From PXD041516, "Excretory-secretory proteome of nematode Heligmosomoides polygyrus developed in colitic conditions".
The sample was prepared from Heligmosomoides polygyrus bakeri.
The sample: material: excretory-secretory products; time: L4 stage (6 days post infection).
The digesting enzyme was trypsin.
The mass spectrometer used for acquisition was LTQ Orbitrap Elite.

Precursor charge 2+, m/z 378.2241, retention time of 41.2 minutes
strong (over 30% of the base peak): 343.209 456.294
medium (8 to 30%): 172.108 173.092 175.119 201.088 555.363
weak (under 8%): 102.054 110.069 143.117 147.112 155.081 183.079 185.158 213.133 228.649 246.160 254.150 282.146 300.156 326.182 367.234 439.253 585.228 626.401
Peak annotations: a1 = 102.054, a2 = 173.092, y1 = 175.119, b2-H2O = 183.079, b2 = 201.088, y4^2 = 228.649, y2 = 246.160, b3-H2O = 282.146, b3 = 300.156, y3-NH3 = 326.182, y3 = 343.209, y4 = 456.294, y5 = 555.363, y6 = 626.401
Candidate: EAVLPAR
Probability correct: 0.99
Elemental formula: C33H58N10O10; Monoisotopic mass: 754.4337 Da; Backbone bonds with an ion: 6 of 6; Measured neutral mass: 754.434 Da